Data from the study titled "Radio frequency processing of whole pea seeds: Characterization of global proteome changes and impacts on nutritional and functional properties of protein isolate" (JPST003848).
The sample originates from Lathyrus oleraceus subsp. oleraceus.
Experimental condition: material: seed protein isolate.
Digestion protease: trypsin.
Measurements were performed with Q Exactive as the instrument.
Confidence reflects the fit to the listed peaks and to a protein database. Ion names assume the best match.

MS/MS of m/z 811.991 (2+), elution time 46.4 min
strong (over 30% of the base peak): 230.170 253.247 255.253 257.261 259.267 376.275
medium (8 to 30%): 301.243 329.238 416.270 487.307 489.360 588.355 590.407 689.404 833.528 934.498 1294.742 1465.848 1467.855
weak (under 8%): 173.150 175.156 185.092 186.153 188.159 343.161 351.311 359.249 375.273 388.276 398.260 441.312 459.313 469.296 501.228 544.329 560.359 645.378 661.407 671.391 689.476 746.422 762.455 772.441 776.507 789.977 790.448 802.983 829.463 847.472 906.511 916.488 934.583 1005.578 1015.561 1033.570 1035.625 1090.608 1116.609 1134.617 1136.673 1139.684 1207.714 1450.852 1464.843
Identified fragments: 230.170 -> intact tag, 301.243 -> a1, 329.238 -> b1, 359.249 -> y1-NH3, 376.275 -> y1, 388.276 -> a2, 398.260 -> b2-H2O, 416.270 -> b2, 459.313 -> a3, 469.296 -> b3-H2O, 487.307 -> b3, 489.360 -> y2, 560.359 -> a4, 588.355 -> b4, 590.407 -> y3, 661.407 -> a5, 671.391 -> b5-H2O, 689.404 -> b5, 689.476 -> y4, 762.455 -> a6, 772.441 -> b6-H2O, 776.507 -> y5, 790.448 -> b6, 802.983 -> precursor-H2O^2, 829.463 -> b7-H2O, 833.528 -> y6, 847.472 -> b7, 906.511 -> a8, 916.488 -> b8-H2O, 934.498 -> b8, 934.583 -> y7, 1005.578 -> a9, 1015.561 -> b9-H2O, 1033.570 -> b9, 1035.625 -> y8, 1116.609 -> b10-H2O, 1134.617 -> b10, 1136.673 -> y9, 1207.714 -> y10, 1294.742 -> y11
Peptide: (tmt)-VSATTTGSVTLK(tmt) - 0.99
Modifications: a TMT 6/10/11-plex tag on the N-terminus and a TMT 6/10/11-plex tag on K12
Formula: C65[13C]8H129N15[15N]2O23
Matched intensity: 55%
Protein match: argininosuccinate synthase (KIW84_054050, A0A9D4WWL8)
Residues the ladder does not order: none